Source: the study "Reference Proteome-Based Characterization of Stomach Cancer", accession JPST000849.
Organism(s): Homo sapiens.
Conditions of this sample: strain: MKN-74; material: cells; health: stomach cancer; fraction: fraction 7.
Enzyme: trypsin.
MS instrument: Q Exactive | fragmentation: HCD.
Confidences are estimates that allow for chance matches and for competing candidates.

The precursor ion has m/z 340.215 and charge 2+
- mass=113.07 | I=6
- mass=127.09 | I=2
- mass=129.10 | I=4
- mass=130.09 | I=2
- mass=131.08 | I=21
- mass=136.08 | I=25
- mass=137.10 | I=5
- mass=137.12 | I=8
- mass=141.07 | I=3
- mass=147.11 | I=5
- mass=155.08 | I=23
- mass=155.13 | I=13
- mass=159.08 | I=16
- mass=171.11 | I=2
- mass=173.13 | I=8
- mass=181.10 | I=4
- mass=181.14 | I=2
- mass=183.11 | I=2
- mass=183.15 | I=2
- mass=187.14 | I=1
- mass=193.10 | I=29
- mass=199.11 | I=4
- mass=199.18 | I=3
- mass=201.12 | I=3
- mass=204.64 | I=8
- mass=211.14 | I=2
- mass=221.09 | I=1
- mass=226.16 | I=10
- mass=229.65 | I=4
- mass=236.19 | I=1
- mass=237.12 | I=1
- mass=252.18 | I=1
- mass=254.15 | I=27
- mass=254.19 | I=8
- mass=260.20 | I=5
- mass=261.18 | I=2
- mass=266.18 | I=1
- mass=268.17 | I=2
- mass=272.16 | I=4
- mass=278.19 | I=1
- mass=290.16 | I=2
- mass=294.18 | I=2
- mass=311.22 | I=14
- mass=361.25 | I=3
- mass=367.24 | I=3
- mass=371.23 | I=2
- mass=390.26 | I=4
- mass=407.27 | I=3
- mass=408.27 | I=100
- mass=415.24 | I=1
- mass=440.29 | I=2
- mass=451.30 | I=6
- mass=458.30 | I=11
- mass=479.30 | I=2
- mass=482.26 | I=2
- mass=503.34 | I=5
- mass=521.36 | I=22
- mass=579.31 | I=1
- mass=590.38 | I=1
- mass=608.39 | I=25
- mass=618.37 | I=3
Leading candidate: ASLPGVK(+8)
How sure: 0.99
Mods: a heavy SILAC label on K7
Explained intensity: 67%
Backbone bonds with an ion: 6 of 6
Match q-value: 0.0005
Protein's organism: Homo sapiens
Observed mass: 678.415 Da
Fragment matches:
internal PG-CO: 127.09
a2: 131.08
y1-H2O: 137.12
b2-H2O: 141.07
internal PG: 155.08
y1: 155.13
b2: 159.08
internal SL-CO: 173.13
internal SL-H2O: 183.11
internal LP-CO: 183.15
internal SL: 201.12
y4(2+): 204.64
internal LP: 211.14
y2-H2O: 236.19
b3-H2O: 254.15
y2: 254.19
y5(2+): 261.18
internal LPG: 268.17
b3: 272.16
y3: 311.22
internal LPGV: 367.24
y4-H2O: 390.26
y4: 408.27
y5: 521.36
y6-H2O: 590.38
y6: 608.39